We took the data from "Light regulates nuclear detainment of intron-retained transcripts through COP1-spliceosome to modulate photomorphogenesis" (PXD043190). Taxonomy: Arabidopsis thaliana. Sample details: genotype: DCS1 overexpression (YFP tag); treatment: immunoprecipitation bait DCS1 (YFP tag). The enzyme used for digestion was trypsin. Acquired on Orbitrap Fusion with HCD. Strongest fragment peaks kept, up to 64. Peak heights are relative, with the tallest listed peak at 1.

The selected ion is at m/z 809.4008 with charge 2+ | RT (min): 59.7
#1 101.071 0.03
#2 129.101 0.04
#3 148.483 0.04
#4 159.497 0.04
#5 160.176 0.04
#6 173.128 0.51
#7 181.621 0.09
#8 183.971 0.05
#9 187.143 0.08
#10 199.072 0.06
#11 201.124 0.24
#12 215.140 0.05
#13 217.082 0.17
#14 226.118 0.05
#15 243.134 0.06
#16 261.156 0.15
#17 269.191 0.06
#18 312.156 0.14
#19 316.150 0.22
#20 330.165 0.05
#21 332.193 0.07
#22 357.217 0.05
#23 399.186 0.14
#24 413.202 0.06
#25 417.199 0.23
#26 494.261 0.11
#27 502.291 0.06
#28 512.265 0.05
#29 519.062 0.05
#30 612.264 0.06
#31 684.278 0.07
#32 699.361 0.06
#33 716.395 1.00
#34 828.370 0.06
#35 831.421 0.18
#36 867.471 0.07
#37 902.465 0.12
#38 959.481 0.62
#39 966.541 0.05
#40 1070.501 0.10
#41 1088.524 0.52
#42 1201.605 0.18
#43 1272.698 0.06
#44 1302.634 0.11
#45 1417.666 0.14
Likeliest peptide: TVDTLEGADPSSLANK (secure, 99%)
Mods: none
Theoretical neutral mass: 1616.7893 Da
Precursor mass error: -1.4 ppm
Backbone bonds with an ion: 10 of 15
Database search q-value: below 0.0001
Precursor neutral mass: 1616.787 Da
Stretches of unproven order: T1-V2, P10-L13, N15-K16
Matched peaks: 129.101 is y1-H2O; 173.128 is a2; 187.143 is int TL-CO; 199.072 is int DT-H2O; 201.124 is b2; 215.140 is int TL; 217.082 is int DT; 243.134 is int LE; 261.156 is y2; 312.156 is int DTL-H2O; 316.150 is b3; 330.165 is int DTL; 332.193 is y3; 399.186 is b4-H2O; 417.199 is b4; 699.361 is y7-NH3; 716.395 is y7; 831.421 is y8; 902.465 is y9; 959.481 is y10; 1088.524 is y11; 1201.605 is y12